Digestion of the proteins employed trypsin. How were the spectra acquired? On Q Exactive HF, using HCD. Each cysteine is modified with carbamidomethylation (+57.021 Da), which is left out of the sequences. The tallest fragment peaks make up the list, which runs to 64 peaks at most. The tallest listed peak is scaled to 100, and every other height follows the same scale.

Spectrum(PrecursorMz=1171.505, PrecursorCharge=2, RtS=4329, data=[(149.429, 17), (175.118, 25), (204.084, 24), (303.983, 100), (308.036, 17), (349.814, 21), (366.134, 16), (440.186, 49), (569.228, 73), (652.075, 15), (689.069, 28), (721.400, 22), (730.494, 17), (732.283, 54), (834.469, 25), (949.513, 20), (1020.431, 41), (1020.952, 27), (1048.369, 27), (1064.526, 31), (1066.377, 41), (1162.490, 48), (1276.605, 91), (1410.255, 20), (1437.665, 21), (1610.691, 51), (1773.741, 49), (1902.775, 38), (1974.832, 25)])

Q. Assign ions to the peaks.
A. 175.118 is y1 | 440.186 is b5 | 569.228 is b6 | 721.400 is y6 | 732.283 is b7 | 834.469 is y7 | 949.513 is y8 | 1020.431 is y17++ | 1048.369 is b10-H2O | 1064.526 is y9 | 1066.377 is b10 | 1162.490 is precursor-H2O++ | 1276.605 is y11 | 1610.691 is y14 | 1773.741 is y15 | 1902.775 is y16

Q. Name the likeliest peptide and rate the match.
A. {"SGSAHEYSSCPDDDIFQSLAR": "firm"}

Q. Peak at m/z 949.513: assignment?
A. m/z 949.513 is identified as y8, representing the last 8 residues (DIFQSLAR), charge 1+.

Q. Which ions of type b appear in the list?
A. b5, b6, b7 and b10.

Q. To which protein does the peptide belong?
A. Carboxypeptidase E (CPE, P04836), residues 262 to 282.